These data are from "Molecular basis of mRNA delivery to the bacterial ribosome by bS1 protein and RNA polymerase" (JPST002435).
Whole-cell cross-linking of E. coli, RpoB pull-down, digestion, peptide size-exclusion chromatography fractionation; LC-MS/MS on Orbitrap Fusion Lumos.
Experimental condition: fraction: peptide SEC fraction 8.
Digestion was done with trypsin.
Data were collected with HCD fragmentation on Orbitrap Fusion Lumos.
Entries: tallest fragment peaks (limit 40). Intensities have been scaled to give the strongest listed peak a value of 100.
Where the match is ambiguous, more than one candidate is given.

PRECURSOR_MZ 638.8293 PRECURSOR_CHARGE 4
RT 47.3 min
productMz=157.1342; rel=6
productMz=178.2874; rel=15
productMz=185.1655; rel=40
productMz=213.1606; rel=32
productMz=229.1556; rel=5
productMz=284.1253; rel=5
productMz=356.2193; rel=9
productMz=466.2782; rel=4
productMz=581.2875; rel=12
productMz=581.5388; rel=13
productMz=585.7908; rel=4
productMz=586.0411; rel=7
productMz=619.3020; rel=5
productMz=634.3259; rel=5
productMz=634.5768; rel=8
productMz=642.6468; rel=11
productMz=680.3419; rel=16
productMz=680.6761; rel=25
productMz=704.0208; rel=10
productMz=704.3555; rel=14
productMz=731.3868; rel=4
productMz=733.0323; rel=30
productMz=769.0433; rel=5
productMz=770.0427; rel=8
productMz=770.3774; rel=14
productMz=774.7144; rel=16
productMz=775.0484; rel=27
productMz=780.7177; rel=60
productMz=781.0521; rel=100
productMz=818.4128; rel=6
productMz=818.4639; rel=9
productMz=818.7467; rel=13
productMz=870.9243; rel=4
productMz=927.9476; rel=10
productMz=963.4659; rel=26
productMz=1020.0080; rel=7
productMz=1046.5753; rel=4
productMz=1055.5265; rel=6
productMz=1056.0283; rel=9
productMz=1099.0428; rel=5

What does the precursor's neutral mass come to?
First m/z − 1.00728, then × 4: 2551.288 Da.

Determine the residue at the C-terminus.
Lysine, K.

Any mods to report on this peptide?
Yes, this peptide has methylation on E3.

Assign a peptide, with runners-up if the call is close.
1) VLE(me)SAIANAEHNDGADIDDLKVTK | 0.90

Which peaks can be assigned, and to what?
a2	185.17
b2	213.16
b3	356.22
y8++	466.28
y22++++	585.79
y22++++ iso1	586.04
precursor-H2O++++	634.33
precursor-NH3++++	634.58
y18+++	642.65
y19+++	680.34
y19+++ iso1	680.68
y20+++	704.02
y20+++ iso1	704.36
y21+++	733.03
b22+++	769.04
y22+++	780.72
y22+++ iso1	781.05
y23+++	818.41
y7	818.46
y23+++ iso1	818.75
y16++	870.92
y17++	927.95
y18++	963.47
y19++	1020.01
y9	1046.58
y20++	1055.53
y20++ iso1	1056.03
y21++	1099.04